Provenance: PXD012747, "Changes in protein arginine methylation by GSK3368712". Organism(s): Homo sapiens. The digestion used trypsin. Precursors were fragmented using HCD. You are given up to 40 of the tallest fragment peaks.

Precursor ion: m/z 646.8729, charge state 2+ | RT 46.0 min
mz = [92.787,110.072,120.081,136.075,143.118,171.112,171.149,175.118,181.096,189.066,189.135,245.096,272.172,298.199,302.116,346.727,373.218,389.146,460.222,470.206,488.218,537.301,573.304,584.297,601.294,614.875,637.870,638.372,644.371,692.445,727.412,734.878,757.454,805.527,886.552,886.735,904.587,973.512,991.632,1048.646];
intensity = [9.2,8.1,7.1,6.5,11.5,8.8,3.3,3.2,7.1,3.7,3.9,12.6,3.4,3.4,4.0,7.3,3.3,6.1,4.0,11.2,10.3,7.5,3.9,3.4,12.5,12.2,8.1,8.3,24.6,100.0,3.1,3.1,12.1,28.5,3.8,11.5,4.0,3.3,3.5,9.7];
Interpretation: M(ox)PGSVIPPPLVR(me) [almost certain]
Molecular formula: C59H101N15O15S; Monoisotopic mass: 1291.7322 Da; Mass error: -0.8 ppm; Matched intensity: 66%; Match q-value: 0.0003; From protein: Transcriptional repressor p66-alpha (GATAD2A, Q86YP4); Organism: Homo sapiens; Measured neutral mass: 1291.731 Da; Order not shown by the fragments: M1-P2, P7-V11
Fragment assignments: {"181.096": "b2-CH4SO", "189.135": "y1", "245.096": "b2", "302.116": "b3", "346.727": "y6²⁺", "389.146": "b4", "460.222": "a5", "470.206": "b5-H2O", "488.218": "b5", "537.301": "b6-CH4SO", "573.304": "a6", "601.294": "b6", "614.875": "p-CH4SO²⁺", "637.870": "p-H2O²⁺", "638.372": "p-NH3²⁺", "692.445": "y6", "805.527": "y7", "904.587": "y8", "991.632": "y9", "1048.646": "y10"}